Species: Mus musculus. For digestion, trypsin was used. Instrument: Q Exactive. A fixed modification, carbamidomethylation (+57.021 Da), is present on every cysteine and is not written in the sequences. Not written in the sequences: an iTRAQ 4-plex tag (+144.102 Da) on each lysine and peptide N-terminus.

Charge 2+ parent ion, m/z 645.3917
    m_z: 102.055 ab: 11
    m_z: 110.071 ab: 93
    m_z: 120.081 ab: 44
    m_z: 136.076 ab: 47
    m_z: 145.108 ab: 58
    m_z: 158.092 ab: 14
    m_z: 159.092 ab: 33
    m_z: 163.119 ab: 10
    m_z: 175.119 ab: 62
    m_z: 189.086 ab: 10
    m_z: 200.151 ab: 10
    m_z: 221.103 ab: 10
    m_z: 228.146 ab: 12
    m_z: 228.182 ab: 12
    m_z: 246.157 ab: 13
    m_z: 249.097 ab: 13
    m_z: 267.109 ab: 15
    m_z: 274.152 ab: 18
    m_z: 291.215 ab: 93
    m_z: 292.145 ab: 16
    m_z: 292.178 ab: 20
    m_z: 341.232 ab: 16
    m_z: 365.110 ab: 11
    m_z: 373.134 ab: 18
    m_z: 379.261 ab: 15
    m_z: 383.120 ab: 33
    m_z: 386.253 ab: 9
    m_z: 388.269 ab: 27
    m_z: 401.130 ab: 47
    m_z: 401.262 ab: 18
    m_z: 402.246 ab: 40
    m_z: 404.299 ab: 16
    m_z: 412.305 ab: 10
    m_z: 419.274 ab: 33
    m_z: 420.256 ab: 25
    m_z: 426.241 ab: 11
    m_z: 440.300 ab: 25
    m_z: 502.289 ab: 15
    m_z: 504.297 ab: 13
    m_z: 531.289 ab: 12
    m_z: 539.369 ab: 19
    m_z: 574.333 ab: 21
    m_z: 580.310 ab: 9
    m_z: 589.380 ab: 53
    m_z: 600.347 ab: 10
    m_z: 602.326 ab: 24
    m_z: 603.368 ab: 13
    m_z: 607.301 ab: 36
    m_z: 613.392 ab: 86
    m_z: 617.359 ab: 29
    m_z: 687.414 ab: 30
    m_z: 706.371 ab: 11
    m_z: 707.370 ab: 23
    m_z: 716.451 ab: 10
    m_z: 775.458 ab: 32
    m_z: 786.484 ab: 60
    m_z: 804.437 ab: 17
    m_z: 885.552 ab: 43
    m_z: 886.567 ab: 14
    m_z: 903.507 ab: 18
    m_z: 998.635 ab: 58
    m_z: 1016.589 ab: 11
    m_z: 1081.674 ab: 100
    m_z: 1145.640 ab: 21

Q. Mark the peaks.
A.
| m/z | ion |
|---|---|
| 175.119 | y1 +R |
| 574.333 | y5 |
| 687.414 | y6 +L |
| 786.484 | y7 +V |
| 885.552 | y8 +V |
| 998.635 | y9 +L |
| 292.145 | b1 +M[Oxidation] |
| 504.297 | b3 +LV |
| 603.368 | b4 +V |
| 716.451 | b5 +L |
| 158.092 | y1-NH3 |
| 341.232 | b2-CH4SO |
| 440.300 | b3-CH4SO |
| 539.369 | b4-CH4SO |
| 613.392 | precursor-CH4SO²⁺ |
| 145.108 | tag ion |

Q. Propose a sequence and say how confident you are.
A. M[Oxidation]LVVLLQGTR
Confidence: 99%